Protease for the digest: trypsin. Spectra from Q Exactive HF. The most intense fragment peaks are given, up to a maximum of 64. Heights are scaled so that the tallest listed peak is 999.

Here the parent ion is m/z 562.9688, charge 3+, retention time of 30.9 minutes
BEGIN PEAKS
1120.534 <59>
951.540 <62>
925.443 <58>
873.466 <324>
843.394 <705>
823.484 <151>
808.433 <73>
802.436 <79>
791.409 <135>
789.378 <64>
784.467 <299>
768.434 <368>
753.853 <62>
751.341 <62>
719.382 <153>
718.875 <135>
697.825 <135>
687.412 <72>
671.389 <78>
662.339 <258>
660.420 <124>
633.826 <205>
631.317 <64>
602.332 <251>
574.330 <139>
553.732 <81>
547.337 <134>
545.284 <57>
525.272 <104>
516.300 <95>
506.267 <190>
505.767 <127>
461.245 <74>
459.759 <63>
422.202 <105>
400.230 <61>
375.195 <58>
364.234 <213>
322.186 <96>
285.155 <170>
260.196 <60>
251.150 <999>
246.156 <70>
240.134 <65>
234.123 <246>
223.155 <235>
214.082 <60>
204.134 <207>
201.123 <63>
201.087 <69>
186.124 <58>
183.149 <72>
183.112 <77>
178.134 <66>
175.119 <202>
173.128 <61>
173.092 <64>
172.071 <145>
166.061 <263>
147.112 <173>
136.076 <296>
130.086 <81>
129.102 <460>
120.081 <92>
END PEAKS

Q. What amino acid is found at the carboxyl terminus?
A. It is lysine (K).

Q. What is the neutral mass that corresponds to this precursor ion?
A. Subtract 1.00728 from the m/z and multiply the result by 3: 1685.885 Da.

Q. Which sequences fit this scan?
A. LHLGPGSEQPPRVDGK - 0.99

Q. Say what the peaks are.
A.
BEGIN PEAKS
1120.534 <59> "n/a"
951.540 <62> "n/a"
925.443 <58> "n/a"
873.466 <324> "n/a"
843.394 <705> "n/a"
823.484 <151> "n/a"
808.433 <73> "n/a"
802.436 <79> "n/a"
791.409 <135> "b8"
789.378 <64> "n/a"
784.467 <299> "n/a"
768.434 <368> "y7"
753.853 <62> "n/a"
751.341 <62> "n/a"
719.382 <153> "y14²⁺ M+1"
718.875 <135> "y14²⁺"
697.825 <135> "n/a"
687.412 <72> "n/a"
671.389 <78> "y6"
662.339 <258> "y13²⁺"
660.420 <124> "n/a"
633.826 <205> "y12²⁺"
631.317 <64> "n/a"
602.332 <251> "n/a"
574.330 <139> "y5"
553.732 <81> "n/a"
547.337 <134> "n/a"
545.284 <57> "n/a"
525.272 <104> "y15³⁺"
516.300 <95> "n/a"
506.267 <190> "n/a"
505.767 <127> "n/a"
461.245 <74> "n/a"
459.759 <63> "n/a"
422.202 <105> "n/a"
400.230 <61> "n/a"
375.195 <58> "n/a"
364.234 <213> "b3"
322.186 <96> "n/a"
285.155 <170> "n/a"
260.196 <60> "n/a"
251.150 <999> "b2"
246.156 <70> "n/a"
240.134 <65> "n/a"
234.123 <246> "n/a"
223.155 <235> "a2"
214.082 <60> "n/a"
204.134 <207> "y2"
201.123 <63> "n/a"
201.087 <69> "n/a"
186.124 <58> "y2-H2O"
183.149 <72> "n/a"
183.112 <77> "n/a"
178.134 <66> "n/a"
175.119 <202> "n/a"
173.128 <61> "n/a"
173.092 <64> "n/a"
172.071 <145> "n/a"
166.061 <263> "n/a"
147.112 <173> "y1"
136.076 <296> "n/a"
130.086 <81> "y1-NH3"
129.102 <460> "y1-H2O"
120.081 <92> "n/a"
END PEAKS
Likely also present: SSGAYIFRPK, 2+, precursor 563.31. Ions: y4 547.34, y5 660.42, y6 823.48, y8 951.54